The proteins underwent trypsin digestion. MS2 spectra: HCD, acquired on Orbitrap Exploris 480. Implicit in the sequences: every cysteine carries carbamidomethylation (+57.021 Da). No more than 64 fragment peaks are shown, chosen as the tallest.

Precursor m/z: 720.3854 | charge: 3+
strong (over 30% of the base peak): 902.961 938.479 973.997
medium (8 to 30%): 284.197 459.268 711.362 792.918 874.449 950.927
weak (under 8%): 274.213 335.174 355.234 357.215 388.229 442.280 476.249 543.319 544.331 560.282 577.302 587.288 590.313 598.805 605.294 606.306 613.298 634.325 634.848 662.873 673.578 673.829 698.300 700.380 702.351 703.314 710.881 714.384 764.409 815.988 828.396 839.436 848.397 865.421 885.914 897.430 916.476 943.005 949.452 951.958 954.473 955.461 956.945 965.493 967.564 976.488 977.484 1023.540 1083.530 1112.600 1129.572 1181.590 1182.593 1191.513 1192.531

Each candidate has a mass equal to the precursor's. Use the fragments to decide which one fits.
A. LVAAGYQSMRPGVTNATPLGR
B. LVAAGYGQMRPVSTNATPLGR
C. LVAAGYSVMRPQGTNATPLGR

The peptide is LVAAGYGQMRPVSTNATPLGR (B). The matched b and y ions number 10 for A, 15 for B and 10 for C.

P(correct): 0.99
Peaks accounted for: 442.280 (y(4)), 543.319 (y(5)), 916.476 (y(9)), 1112.600 (y(11)), 634.848 (y(12)^2+), 700.380 (y(13)^2+), 764.409 (y(14)^2+), 792.918 (y(15)^2+), 874.449 (y(16)^2+), 902.961 (y(17)^2+), 938.479 (y(18)^2+), 973.997 (y(19)^2+), 1023.540 (y(20)^2+), 284.197 (b(3)), 355.234 (b(4)), 965.493 (y(19)-NH3^2+), 714.384 (precursor-H2O^3+)